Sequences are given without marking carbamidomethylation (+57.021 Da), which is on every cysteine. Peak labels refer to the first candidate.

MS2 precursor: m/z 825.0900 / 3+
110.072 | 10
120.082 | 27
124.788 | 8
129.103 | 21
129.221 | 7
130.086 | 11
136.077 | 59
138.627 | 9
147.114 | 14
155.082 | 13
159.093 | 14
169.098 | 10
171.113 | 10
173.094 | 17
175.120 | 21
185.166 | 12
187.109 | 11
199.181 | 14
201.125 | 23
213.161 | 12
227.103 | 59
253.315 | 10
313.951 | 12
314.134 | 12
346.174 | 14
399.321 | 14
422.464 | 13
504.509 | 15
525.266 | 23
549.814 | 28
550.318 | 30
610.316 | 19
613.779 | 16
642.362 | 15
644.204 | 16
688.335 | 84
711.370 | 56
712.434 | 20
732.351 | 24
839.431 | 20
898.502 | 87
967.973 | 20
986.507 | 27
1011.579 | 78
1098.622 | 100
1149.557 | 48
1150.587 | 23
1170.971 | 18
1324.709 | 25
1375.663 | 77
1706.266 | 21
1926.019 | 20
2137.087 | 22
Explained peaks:
* 147.114 = y1+
* 525.266 = y5+
* 711.370 = y7+
* 839.431 = y8+
* 986.507 = y9+
* 1149.557 = y10+
* 1375.663 = y12+
* 688.335 = y12++
* 712.434 = b6+
* 898.502 = b8+
* 1011.579 = b9+
* 1098.622 = b10+
* 549.814 = b10++
* 1324.709 = b12+
* 129.103 = y1-H2O+
* 130.086 = y1-NH3+
* 187.109 = y2-NH3+
* 227.103 = b2-NH3+
* 171.113 = internal-GI
* 201.125 = internal-IS
* 120.082 = F immonium
* 136.077 = Y immonium
* 550.318 = b10++ isotope
Peptide call: DKILELEGISPEYFQSVSFSGK - probable
Protein match: MAP3K12-binding inhibitory protein 1 (MBIP, Q9NS73)

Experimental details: Taxonomy: Homo sapiens. The method of fragmentation was HCD.